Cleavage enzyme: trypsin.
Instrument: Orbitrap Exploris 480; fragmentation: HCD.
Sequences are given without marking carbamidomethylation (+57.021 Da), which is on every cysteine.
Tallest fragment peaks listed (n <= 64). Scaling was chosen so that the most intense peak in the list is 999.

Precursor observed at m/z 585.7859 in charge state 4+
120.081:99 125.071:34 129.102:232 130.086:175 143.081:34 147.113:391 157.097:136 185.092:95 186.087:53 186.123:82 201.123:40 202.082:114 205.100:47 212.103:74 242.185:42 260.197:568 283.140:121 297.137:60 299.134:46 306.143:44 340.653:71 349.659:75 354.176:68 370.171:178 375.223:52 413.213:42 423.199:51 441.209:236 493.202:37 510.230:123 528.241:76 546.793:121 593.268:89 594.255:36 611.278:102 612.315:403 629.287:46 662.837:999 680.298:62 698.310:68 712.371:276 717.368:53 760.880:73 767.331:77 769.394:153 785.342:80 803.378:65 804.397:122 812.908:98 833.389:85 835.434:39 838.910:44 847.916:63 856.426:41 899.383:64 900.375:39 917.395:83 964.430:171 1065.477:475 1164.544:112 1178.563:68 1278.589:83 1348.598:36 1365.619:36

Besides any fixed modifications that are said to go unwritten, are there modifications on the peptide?
The answer is no.

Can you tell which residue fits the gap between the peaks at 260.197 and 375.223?
The step is 115.026; aspartate (D) has residue mass 115.027 and matches it.

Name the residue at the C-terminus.
Lysine, i.e. K.

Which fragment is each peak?
120.081 immonium F | 129.102 y1-H2O | 130.086 y1-NH3 | 143.081 internal AA | 147.113 y1 | 157.097 a2 | 185.092 b2 | 186.087 internal NA | 201.123 internal VT | 202.082 internal SN | 212.103 internal PN | 242.185 y2-H2O | 260.197 y2 | 283.140 internal PNA | 299.134 b3 | 354.176 internal PNAA | 370.171 b4 | 375.223 y3 | 413.213 a5 | 423.199 b5-H2O | 441.209 b5 | 510.230 b6-H2O | 528.241 b6 | 546.793 y10^2+ | 611.278 b7-H2O | 612.315 y11^2+ | 629.287 b7 | 662.837 y12^2+ | 698.310 b8-H2O | 712.371 y13^2+ | 760.880 y14-NH3^2+ | 769.394 y14^2+ | 785.342 b9-H2O | 804.397 y15-NH3^2+ | 812.908 y15^2+ | 835.434 y8 | 847.916 y16-NH3^2+ | 856.426 y16^2+ | 899.383 b10-H2O | 900.375 b10-NH3 | 917.395 b10

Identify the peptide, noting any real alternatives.
SPNAASTSSNVTMTRGAANFDIK - 0.98

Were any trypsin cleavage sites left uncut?
Count: 1. Location: after R15.

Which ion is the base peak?
The signal at m/z 662.837 is annotated y12^2+: the last 12 residues (TMTRGAANFDIK), charge 2+.

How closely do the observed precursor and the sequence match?
The m/z calculates to 585.7867, so the error is -1.3 ppm.